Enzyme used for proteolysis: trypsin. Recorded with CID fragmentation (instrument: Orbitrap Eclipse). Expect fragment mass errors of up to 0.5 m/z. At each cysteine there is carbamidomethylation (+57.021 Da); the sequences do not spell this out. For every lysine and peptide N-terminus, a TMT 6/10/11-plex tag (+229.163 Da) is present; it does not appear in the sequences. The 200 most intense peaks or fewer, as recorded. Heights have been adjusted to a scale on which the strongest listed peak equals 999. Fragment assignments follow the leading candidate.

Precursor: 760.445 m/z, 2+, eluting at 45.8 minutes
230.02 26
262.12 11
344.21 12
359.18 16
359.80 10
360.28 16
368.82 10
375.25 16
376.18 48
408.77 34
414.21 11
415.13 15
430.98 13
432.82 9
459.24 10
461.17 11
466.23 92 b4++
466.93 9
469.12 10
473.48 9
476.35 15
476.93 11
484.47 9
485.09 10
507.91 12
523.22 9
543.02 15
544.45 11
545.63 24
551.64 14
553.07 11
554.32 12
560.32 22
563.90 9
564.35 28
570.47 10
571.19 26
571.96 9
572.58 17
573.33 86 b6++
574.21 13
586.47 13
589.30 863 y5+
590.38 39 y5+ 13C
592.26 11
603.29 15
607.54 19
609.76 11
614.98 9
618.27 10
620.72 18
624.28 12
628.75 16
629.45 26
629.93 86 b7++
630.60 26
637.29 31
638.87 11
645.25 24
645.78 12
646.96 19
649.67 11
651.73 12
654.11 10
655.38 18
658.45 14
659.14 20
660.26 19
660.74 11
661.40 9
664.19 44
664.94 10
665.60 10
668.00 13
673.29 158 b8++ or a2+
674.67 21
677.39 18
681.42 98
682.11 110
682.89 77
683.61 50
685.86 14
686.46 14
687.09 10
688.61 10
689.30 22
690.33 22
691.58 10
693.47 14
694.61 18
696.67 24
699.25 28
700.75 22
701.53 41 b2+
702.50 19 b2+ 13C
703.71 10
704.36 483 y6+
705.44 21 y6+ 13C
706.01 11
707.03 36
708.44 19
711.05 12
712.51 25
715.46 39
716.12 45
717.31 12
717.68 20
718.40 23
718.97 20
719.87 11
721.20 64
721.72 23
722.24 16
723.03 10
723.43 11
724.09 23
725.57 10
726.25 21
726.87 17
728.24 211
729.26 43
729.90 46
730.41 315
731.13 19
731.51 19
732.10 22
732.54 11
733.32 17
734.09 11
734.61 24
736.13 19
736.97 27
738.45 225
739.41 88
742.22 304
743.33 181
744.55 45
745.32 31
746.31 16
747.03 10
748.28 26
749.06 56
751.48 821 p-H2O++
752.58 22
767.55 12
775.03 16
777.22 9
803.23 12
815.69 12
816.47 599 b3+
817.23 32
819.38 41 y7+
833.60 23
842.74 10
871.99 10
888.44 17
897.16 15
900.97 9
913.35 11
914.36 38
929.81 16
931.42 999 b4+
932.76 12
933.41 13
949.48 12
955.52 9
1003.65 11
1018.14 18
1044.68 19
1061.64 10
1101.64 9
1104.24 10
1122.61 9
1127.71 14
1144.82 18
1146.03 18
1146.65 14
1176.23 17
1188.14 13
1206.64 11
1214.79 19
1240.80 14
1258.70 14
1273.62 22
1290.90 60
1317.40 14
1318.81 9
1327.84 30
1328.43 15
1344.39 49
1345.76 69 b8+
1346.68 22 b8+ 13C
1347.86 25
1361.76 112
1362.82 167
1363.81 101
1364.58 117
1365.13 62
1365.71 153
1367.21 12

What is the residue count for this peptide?
9 residues long.

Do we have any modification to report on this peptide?
Negative.

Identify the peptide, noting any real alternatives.
1) NKDDLTLSR, confident

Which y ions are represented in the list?
y5, y6 and y7.

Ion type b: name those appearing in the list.
b2, b3, b4, b6, b7 and b8.

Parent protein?
Microtubule-associated protein 2 (Map2, P20357), residues 678 to 686.

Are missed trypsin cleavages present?
After K2; 1 in total.